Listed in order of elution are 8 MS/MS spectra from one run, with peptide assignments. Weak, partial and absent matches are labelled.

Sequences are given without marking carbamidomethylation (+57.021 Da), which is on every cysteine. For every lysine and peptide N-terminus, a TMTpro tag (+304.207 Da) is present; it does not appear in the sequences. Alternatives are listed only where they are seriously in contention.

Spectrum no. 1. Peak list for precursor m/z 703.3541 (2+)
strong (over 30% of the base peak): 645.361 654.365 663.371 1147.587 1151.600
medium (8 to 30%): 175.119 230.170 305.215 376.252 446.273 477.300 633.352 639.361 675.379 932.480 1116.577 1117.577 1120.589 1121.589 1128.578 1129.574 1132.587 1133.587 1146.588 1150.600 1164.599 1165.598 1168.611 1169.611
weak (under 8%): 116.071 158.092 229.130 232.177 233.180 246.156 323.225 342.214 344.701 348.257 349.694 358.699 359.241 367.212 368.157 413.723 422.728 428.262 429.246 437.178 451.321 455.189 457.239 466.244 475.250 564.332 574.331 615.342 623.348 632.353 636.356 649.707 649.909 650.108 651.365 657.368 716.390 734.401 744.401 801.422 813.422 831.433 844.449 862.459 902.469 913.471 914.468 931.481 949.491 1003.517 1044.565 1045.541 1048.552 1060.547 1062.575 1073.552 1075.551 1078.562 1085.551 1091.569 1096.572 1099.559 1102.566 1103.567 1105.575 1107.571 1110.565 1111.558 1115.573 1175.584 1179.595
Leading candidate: ATSS[+79.9663]TQSLAR
Estimated probability: 75%
Other contenders: ATSST[+79.9663]QSLAR, probability 25%
Matched peaks, assuming the first: 654.365 parent-H3PO4++ | 175.119 y1 | 675.379 y6 | 376.252 b1 | 477.300 b2 | 932.480 y9-H3PO4 | 633.352 b4-H3PO4 | 446.273 y4 | 305.215 tag ion | 348.257 a1 | 246.156 y2 | 229.130 y2-NH3 | 359.241 y3 | 574.331 y5 | 831.433 y8-H3PO4 | 949.491 b7-H3PO4 | 158.092 y1-NH3 | 744.401 y7-H3PO4 | 564.332 b3 | 734.401 b5-H3PO4 | 657.368 y6-H2O | 342.214 y3-NH3 | 429.246 y4-NH3 | 1062.575 b8-H3PO4 | 862.459 b6-H3PO4 | 428.262 y4-H2O

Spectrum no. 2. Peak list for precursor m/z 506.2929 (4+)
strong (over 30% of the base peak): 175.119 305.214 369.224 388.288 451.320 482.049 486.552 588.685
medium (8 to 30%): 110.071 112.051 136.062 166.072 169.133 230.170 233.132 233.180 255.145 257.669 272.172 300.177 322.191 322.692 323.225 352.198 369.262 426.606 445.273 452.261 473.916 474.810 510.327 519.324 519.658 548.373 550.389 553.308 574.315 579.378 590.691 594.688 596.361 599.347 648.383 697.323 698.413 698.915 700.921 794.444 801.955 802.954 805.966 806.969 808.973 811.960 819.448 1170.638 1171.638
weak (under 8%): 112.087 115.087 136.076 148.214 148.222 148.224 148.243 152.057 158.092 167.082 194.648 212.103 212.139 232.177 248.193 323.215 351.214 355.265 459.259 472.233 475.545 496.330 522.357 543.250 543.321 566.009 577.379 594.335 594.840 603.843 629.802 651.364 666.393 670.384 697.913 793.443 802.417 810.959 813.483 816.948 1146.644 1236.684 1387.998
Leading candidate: KPNATRPVT[+79.9663]PPR
Estimated probability: 90%
Other contenders: KPNAT[+79.9663]RPVTPPR, probability 10%
PTMs: phosphorylation on T9; Precursor error: -0.4 ppm; Bonds covered: 6 of 11
Matched peaks, assuming the first: 305.214 tag ion | 369.224 y3 | 175.119 y1 | 369.262 b1++ | 648.383 y6-H3PO4 | 272.172 y2 | 255.145 y2-NH3 | 510.327 b4++ | 452.261 y4-H3PO4 | 474.810 b3++ | 352.198 y3-NH3 | 351.214 y3-H2O | 594.840 y11-H3PO4++ isotope | 112.087 imm(R-NH3) | 594.335 y11-H3PO4++ | 158.092 y1-NH3

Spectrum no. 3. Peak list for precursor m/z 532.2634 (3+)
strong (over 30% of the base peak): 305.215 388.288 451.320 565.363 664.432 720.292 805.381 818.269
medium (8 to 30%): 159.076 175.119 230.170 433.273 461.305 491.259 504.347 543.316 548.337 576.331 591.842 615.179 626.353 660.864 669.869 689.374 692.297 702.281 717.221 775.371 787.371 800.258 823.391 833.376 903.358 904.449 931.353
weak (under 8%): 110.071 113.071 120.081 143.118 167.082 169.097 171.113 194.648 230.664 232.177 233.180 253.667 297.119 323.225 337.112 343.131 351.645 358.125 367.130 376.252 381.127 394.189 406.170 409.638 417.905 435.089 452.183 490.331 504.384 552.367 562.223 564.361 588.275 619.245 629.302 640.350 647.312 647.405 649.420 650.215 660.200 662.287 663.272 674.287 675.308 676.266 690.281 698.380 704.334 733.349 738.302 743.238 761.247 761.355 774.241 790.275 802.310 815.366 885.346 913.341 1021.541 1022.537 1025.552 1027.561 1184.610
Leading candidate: VY[+79.9663]GT[+79.9663]TGTK
Estimated probability: 70%
Other contenders: VY[+79.9663]GTT[+79.9663]GTK, probability 20%
Matched peaks, assuming the first: 451.320 y1 | 305.215 tag ion | 787.371 b4-H3PO4 | 552.367 y2 | 885.346 b4 | 647.312 b2 | 704.334 b3 | 629.302 b2-H2O

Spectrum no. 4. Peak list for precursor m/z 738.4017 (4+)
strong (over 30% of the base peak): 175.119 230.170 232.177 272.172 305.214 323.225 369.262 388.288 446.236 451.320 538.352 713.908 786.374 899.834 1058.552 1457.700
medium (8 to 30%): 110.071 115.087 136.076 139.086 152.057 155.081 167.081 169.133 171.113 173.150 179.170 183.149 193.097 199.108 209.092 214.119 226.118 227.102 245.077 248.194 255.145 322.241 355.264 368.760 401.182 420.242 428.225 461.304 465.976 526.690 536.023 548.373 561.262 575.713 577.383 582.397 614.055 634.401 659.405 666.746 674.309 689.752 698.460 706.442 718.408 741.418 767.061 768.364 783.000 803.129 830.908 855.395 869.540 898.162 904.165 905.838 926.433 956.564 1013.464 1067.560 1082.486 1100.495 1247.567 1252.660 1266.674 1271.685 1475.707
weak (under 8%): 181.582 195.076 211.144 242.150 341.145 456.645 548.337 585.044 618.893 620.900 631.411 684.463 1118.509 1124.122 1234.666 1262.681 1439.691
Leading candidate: KPEKPLFSSAS[+79.9663]PQDSSPR
Estimated probability: 99%
Other contenders: none found
PTMs: phosphorylation on S11; Precursor error: -0.2 ppm; Bonds covered: 11 of 17
Matched peaks: 786.374 y7 | 305.214 tag ion | 446.236 y4 | 1457.700 y14-H3PO4 | 713.908 parent-H3PO4++++ | 272.172 y2 | 369.262 b1++ | 175.119 y1 | 1058.552 y17-H3PO4++ | 1100.495 y11-H3PO4 | 255.145 y2-NH3 | 1247.567 y12-H3PO4 | 855.395 y8-H3PO4 | 1013.464 y10-H3PO4 | 561.262 y5 | 614.055 b8+++ | 926.433 y9-H3PO4 | 659.405 int PEK | 768.364 y7-H2O | 698.460 b4++ | 428.225 y4-H2O | 666.746 b10+++ | 465.976 b4+++ | 536.023 b6+++ | 869.540 int PEKPL | 585.044 b7+++ | 341.145 int PQD

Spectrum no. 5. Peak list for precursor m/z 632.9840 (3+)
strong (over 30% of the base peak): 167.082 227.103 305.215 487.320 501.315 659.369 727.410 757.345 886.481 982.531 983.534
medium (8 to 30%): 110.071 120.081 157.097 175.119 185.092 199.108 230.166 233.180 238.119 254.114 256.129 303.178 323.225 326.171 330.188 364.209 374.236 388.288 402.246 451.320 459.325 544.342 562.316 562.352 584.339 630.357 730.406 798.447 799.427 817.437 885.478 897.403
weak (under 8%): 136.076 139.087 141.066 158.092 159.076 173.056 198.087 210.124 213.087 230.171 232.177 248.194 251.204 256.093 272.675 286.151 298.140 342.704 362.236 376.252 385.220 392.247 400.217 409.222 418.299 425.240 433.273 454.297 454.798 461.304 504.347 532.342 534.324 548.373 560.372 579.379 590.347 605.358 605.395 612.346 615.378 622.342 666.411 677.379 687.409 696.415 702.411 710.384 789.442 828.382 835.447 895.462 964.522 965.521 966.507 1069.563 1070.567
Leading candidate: S[+79.9663]LGDASPSAPEVVGAR
Estimated probability: 99%
Other contenders: none found
PTMs: phosphorylation on S1; Precursor error: -0.7 ppm; Bonds covered: 11 of 15
Matched peaks: 727.410 y7 | 659.369 b4-H3PO4 | 982.531 y10 | 305.215 tag ion | 167.082 int SP-H2O | 227.103 int PE | 487.320 b2-H3PO4 | 757.345 b4 | 501.315 y5 | 885.478 y9 | 544.342 b3-H3PO4 | 175.119 y1 | 817.437 b6-H3PO4 | 238.119 int ASP-H2O | 630.357 y6 | 326.171 int PEV | 185.092 int SP | 798.447 y8 | 730.406 b5-H3PO4 | 157.097 int VG | 897.403 b6-H2O | 199.108 int PE-CO | 402.246 y4 | 364.209 y7++ | 303.178 y3 | 256.129 int ASP | 159.076 int AS | 828.382 b5 | 385.220 y4-NH3 | 425.240 int PEVV | 286.151 y3-NH3 | 173.056 int GD | 298.140 int APE | 710.384 y7-NH3 | 1069.563 y11 | 158.092 y1-NH3 | 141.066 int AS-H2O | 964.522 y10-H2O | 612.346 y6-H2O

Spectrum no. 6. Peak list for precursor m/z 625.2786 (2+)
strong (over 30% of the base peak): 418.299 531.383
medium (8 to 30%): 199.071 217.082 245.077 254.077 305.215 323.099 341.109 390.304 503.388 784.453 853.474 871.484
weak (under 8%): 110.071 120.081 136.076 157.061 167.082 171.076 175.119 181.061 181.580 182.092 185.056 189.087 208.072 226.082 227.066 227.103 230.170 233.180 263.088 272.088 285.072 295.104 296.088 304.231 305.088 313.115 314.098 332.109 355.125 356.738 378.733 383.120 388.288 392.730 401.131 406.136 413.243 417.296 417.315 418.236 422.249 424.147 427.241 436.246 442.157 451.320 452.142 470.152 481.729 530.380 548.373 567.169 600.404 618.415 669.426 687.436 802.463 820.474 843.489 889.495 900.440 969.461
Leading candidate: LISS[+79.9663]DSED
Estimated probability: 75%
Other contenders: LISSDS[+79.9663]ED, probability 25%
Matched peaks, assuming the first: 418.299 b1 | 531.383 b2 | 245.077 y2-H2O | 390.304 a1 | 305.215 tag ion | 199.071 int SE-H2O | 503.388 a2 | 217.082 int SE | 802.463 b5-H3PO4 | 189.087 int SE-CO | 600.404 b3-H2O | 618.415 b3 | 687.436 b4-H3PO4 | 889.495 b6-H3PO4 | 332.109 y3-H2O | 263.088 y2 | 969.461 b6-H2O | 900.440 b5

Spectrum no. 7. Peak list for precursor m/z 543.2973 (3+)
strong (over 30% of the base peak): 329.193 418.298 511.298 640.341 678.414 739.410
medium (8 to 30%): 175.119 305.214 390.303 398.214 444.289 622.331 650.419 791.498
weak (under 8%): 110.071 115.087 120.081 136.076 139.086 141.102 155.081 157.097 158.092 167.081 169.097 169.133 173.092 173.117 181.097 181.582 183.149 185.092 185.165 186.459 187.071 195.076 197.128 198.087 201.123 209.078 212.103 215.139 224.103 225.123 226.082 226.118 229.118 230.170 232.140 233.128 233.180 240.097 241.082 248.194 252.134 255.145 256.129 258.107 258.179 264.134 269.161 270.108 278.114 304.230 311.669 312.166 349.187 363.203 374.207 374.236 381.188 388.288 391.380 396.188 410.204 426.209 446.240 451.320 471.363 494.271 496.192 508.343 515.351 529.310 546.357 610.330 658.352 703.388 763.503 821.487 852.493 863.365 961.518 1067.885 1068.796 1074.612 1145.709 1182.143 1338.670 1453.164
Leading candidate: LPYLVELS[+79.9663]PGR
Estimated probability: 99%
Other contenders: none found
PTMs: phosphorylation on S8; Precursor error: -0.4 ppm; Bonds covered: 8 of 10
Matched peaks: 418.298 b1 | 678.414 b3 | 739.410 y7-H3PO4 | 511.298 y5-H3PO4 | 329.193 y3 | 640.341 y6-H3PO4 | 791.498 b4 | 650.419 a3 | 398.214 y4-H3PO4 | 390.303 a1 | 305.214 tag ion | 175.119 y1 | 852.493 y8-H3PO4 | 763.503 a4 | 312.166 y3-NH3 | 515.351 b2 | 201.123 int VE-CO | 229.118 int VE | 232.140 y2 | 136.076 imm(Y) | 158.092 y1-NH3 | 155.081 int PG | 496.192 y4 | 374.207 int PYL

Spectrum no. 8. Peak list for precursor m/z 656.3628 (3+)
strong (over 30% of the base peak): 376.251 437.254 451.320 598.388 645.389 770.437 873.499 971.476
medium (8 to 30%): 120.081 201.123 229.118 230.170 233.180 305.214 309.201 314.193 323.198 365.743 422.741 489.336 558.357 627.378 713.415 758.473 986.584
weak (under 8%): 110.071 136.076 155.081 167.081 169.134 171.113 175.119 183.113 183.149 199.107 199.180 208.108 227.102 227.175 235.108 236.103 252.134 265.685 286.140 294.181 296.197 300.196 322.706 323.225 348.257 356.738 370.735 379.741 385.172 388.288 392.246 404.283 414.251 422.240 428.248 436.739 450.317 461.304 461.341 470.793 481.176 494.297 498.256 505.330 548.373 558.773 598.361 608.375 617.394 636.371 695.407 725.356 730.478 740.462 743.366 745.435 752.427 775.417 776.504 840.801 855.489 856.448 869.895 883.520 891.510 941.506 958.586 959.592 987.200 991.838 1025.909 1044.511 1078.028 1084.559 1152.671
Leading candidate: AIS[+79.9663]SLDLLGDFK
Estimated probability: 90%
Other contenders: AISS[+79.9663]LDLLGDFK, probability 5%
PTMs: phosphorylation on S3; Precursor error: -0.4 ppm; Bonds covered: 10 of 11
Matched peaks, assuming the first: 873.499 b6-H3PO4 | 451.320 y1 | 770.437 y4 | 645.389 b4-H3PO4 | 598.388 y2 | 971.476 b6 | 376.251 b1 | 489.336 b2 | 305.214 tag ion | 120.081 imm(F) | 713.415 y3 | 558.357 b3-H3PO4 | 986.584 b7-H3PO4 | 758.473 b5-H3PO4 | 229.118 int LD | 201.123 int SL | 883.520 y5 | 752.427 y4-H2O | 286.140 int LGD | 199.180 int LL-CO | 348.257 a1 | 171.113 int LG | 227.175 int LL | 743.366 b4 | 183.113 int SL-H2O | 725.356 b4-H2O | 856.448 b5 | 461.341 a2 | 1084.559 b7 | 695.407 y3-H2O

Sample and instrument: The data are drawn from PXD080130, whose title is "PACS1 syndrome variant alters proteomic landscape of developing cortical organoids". The biological material was derived from Homo sapiens. Recorded for this sample: material: cortical organoids. Proteins were digested with trypsin. These are HCD spectra acquired on Orbitrap Fusion Lumos.